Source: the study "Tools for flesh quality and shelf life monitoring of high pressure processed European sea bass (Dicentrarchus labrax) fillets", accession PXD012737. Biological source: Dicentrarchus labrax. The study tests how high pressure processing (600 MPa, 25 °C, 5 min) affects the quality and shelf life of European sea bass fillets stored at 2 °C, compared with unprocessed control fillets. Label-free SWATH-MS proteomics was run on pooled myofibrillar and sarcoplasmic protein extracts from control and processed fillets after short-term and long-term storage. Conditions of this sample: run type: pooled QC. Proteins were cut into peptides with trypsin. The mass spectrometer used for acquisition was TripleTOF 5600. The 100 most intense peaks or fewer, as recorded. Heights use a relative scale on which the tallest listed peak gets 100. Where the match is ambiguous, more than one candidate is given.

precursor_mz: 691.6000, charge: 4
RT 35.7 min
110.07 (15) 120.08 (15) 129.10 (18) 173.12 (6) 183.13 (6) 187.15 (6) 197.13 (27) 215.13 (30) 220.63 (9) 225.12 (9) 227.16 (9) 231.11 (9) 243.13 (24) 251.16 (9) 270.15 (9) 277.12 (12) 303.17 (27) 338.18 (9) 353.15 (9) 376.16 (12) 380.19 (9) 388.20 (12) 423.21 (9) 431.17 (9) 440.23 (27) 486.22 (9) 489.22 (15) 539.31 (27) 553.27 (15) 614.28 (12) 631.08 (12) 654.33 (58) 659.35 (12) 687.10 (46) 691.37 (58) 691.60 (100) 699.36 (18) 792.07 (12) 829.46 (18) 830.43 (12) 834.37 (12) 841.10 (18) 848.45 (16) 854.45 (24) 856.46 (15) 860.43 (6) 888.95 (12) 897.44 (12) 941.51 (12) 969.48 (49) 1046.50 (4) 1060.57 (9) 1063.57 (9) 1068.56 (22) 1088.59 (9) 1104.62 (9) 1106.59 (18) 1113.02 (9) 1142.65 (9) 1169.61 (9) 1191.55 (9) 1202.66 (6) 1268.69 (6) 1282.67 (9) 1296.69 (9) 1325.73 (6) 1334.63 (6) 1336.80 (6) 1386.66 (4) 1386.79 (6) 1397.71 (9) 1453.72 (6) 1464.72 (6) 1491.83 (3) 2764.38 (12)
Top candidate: ELFESLHLHPYDLTVDSLDVHAGR
Conf.: confident, 99%
Also possible: none
PTMs: none; Mass error: +1.6 ppm; Backbone bonds with an ion: 13 of 23; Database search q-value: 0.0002; Protein: AMP deaminase (ampd1, A0A8C4IA17); Protein's organism: Dicentrarchus labrax; Precursor neutral mass: 2762.371 Da; Order not fixed by the main ion series: E1-L2, E4-H9, P10-Y11, S17-L18, A22-R24
Assignments:
* 120.08 = imm. F
* 215.13 = a2
* 225.12 = b2-H2O
* 243.13 = b2
* 270.15 = y5²⁺
* 303.17 = y3
* 338.18 = internal-SLH
* 423.21 = y4-NH3
* 440.23 = y4
* 539.31 = y5
* 553.27 = y15³⁺
* 654.33 = y6
* 687.10 = precursor-H2O⁴⁺
* 691.60 = precursor⁴⁺
* 699.36 = y13²⁺
* 792.07 = y21³⁺
* 841.10 = y22³⁺
* 854.45 = y8
* 888.95 = b15-H2O²⁺
* 969.48 = y9
* 1046.50 = b18-H2O²⁺
* 1068.56 = y10
* 1113.02 = b19²⁺
* 1169.61 = y11
* 1282.67 = y12
* 1397.71 = y13